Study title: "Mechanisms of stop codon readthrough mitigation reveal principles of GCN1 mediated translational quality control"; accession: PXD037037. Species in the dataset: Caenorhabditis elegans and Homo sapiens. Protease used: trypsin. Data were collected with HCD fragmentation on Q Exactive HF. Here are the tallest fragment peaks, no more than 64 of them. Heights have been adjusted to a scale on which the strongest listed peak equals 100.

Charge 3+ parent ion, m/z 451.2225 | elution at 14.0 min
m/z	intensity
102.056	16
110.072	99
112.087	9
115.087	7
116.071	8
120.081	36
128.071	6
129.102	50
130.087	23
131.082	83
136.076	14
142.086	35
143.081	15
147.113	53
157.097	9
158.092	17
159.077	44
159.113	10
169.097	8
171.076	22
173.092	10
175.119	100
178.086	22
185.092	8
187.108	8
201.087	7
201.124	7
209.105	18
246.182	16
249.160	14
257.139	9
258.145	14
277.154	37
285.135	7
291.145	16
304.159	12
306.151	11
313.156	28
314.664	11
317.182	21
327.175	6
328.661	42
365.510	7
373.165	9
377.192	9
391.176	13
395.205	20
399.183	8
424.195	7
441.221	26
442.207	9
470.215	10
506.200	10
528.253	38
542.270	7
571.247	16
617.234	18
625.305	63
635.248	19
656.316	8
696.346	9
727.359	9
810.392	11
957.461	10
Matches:
#1 K[Carboxymethyl]AHFNAPSHER (70%)
#2 other (30%)
Assignments: imm E (102.056); imm H (110.072); imm R-NH3 (112.087); imm F (120.081); int(PS-CO) (157.097); y1-NH3 (158.092); a1 (159.113); int(AP) (169.097); y1 (175.119); int(PS) (185.092); int(AH) (209.105); int(HF-CO) (257.139); b2 (258.145); int(HF) (285.135); y2 (304.159); y5++ (313.156); b5++ (328.661); y9+++ (365.510); b3-H2O (377.192); b3 (395.205); y3-NH3 (424.195); y3 (441.221); int(AHFN) (470.215); y4 (528.253); b4 (542.270); y5 (625.305); b5 (656.316); y6 (696.346); b6 (727.359); y7 (810.392); y8 (957.461)